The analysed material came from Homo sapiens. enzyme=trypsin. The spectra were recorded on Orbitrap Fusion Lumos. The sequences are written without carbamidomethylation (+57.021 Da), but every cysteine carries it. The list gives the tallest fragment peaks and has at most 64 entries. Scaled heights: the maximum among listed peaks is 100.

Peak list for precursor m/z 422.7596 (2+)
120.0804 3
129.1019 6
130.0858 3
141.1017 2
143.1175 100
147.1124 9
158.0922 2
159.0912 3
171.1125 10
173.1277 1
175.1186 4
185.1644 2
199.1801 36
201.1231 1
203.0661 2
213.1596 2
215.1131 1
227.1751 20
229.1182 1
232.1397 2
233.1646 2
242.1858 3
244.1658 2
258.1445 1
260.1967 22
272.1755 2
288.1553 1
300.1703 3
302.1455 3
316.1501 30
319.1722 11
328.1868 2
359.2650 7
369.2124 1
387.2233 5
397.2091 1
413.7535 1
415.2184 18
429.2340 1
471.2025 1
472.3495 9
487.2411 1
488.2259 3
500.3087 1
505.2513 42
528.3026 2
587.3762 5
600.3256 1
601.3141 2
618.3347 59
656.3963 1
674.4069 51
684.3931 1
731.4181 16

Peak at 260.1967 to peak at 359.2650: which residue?
Delta = 99.0683; match: valine (V) (residue mass 99.0684).

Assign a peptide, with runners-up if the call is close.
{"GISDLVLK": "99%"}

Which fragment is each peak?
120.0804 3 unknown
129.1019 6 y1-H2O
130.0858 3 y1-NH3
141.1017 2 unknown
143.1175 100 a2
147.1124 9 y1
158.0922 2 unknown
159.0912 3 unknown
171.1125 10 b2
173.1277 1 int IS-CO
175.1186 4 unknown
185.1644 2 int LV-CO
199.1801 36 unknown
201.1231 1 int IS
203.0661 2 int SD
213.1596 2 int LV
215.1131 1 unknown
227.1751 20 unknown
229.1182 1 int DL
232.1397 2 unknown
233.1646 2 unknown
242.1858 3 y2-H2O
244.1658 2 unknown
258.1445 1 b3
260.1967 22 y2
272.1755 2 unknown
288.1553 1 unknown
300.1703 3 unknown
302.1455 3 unknown
316.1501 30 int ISD
319.1722 11 unknown
328.1868 2 int DLV
359.2650 7 y3
369.2124 1 unknown
387.2233 5 unknown
397.2091 1 unknown
413.7535 1 parent-H2O^2
415.2184 18 int SDLV
429.2340 1 int ISDL
471.2025 1 unknown
472.3495 9 y4
487.2411 1 unknown
488.2259 3 unknown
500.3087 1 unknown
505.2513 42 unknown
528.3026 2 unknown
587.3762 5 y5
600.3256 1 unknown
601.3141 2 unknown
618.3347 59 unknown
656.3963 1 y6-H2O
674.4069 51 y6
684.3931 1 unknown
731.4181 16 unknown

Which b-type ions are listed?
b2 and b3.

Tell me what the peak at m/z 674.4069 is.
The peak at m/z 674.4069 comes from y6, that is, the last 6 residues (SDLVLK), charge 1+.

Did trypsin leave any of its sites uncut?
No missed cleavages.

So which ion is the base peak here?
That peak, m/z 143.1175, is a2: the first 2 residues (GI), charge 1+, minus CO.